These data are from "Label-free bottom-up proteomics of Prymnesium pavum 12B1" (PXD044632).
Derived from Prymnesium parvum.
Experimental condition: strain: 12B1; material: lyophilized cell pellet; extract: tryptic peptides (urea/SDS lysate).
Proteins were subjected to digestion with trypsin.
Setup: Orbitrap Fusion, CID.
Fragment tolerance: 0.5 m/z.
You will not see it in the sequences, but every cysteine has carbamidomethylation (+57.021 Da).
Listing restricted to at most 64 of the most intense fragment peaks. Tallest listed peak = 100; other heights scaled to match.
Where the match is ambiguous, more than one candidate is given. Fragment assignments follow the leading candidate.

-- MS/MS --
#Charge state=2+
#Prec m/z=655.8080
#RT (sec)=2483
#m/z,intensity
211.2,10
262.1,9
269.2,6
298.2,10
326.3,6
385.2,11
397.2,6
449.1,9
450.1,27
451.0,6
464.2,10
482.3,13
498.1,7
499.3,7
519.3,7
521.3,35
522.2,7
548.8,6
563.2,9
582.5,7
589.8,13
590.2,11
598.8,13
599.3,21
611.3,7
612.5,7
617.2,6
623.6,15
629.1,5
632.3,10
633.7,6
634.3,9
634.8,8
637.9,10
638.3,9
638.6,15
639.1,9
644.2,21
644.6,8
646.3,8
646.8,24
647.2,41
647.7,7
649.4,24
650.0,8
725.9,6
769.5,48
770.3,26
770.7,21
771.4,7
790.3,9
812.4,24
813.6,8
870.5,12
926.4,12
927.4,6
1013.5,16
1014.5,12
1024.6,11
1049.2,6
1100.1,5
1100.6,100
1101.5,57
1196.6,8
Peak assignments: {"y2 +SR": 262.1, "y4 +GM": 450.1, "y5 +A": 521.3, "y6 +Q": 649.4, "y7 +Y": 812.4, "y8 +N": 926.4, "y9 +S": 1013.5, "y10 +S": 1100.6, "b2 +PI": 211.2, "b3 +S": 298.2, "b4 +S": 385.2, "b5 +N": 499.3, "b7 +YQ": 790.3, "y6-NH3": 632.3, "y11-NH3": 1196.6, "b5-NH3": 482.3, "parent-H2O++": 647.2, "y4 isotope": 451.0, "y5 isotope": 522.2, "y7 isotope": 813.6, "y8 isotope": 927.4, "y9 isotope": 1014.5, "y10 isotope": 1101.5}
Sequence: PISSNYQAGMSR
Assignment confidence: 0.99
Formula: C54H87N17O19S
Monoisotopic mass: 1309.6085 Da
Precursor mass error: -5.4 ppm
Intensity explained: 51%
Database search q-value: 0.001
Protein match: CHK kinase-like domain-containing protein (AB1Y20_002776, A0AB34JC41)
Protein positions: 35-46
Protein's organism: Prymnesium parvum